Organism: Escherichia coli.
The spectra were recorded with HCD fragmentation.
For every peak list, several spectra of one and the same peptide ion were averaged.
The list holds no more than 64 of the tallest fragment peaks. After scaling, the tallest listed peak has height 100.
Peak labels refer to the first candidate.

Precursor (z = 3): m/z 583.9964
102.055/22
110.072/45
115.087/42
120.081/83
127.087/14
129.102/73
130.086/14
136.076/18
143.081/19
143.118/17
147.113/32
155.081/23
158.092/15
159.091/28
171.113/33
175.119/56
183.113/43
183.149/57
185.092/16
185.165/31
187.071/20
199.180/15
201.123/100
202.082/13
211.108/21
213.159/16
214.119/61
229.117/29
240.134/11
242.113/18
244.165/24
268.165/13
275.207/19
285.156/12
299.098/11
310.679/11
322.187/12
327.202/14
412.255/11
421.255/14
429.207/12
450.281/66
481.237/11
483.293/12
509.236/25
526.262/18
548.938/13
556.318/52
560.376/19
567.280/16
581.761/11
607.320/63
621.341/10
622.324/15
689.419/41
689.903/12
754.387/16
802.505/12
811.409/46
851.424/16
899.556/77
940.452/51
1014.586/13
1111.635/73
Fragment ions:
y1	147.11
y2	275.21
y5	560.38
y6	689.42
y7	802.51
y8	899.56
y8++	450.28
y9	1014.59
y10	1111.64
y10++	556.32
y13++	689.90
b2	171.11
b3	285.16
b5	429.21
b6	526.26
b9	851.42
y1-H2O	129.10
y1-NH3	130.09
b6-NH3	509.24
b7-H2O	621.34
b7-NH3	622.32
a2	143.12
int(SGP)	242.11
int(GPL)	268.17
Imm-E	102.06
Match: IGNSGPLPDPIETAIKK
Conf.: high, 99%
Mods: none | Molecular formula: C78H132N20O25 | Calculated monoisotopic mass: 1748.9672 Da | Intensity explained: 39% | Cleavages seen: 13 of 16 | From protein: Aconitate hydratase A (acnA, P25516) | Protein positions: 505-521 | Protein's organism: Escherichia coli | Order not shown by the fragments: I1-G2, T13-I15